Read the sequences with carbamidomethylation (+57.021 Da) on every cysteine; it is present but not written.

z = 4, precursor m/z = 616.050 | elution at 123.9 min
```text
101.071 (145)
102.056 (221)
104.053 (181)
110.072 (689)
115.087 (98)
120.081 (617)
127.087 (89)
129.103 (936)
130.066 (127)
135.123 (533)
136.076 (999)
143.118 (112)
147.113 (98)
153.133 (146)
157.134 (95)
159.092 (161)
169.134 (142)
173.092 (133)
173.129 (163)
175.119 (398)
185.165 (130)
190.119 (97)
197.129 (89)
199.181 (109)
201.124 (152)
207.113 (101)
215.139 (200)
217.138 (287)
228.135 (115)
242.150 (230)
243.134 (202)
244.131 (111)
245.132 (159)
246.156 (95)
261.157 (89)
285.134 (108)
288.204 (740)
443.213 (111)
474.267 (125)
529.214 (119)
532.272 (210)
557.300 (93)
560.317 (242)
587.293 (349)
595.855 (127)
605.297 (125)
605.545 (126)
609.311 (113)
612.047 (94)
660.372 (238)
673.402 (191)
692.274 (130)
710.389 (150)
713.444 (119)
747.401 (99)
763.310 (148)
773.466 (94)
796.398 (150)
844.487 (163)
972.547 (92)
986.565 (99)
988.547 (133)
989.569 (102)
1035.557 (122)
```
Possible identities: {"(carb)-GYHQYAYDGKDYIALKEDLR": "99%"}
Mods: carbamylation on the N-terminus | Molecular formula: C111H161N29O35 | Share of listed intensity explained: 34% | Cleavages seen: 10 of 19 | Measured neutral mass: 2460.171 Da | Residues whose order the peaks leave open: G1-Q4, Y7-D8, G9-I13, E17-D18
Marked peaks:
101.071: immonium Q
102.056: immonium E
110.072: immonium H
136.076: immonium Y
175.119: y1
288.204: y2
474.267: y12^3
529.214: b4
532.272: y4
660.372: y5
692.274: b5
763.310: b6
773.466: y6
844.487: y7

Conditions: Biological source: Homo sapiens. How were the ions fragmented? By HCD.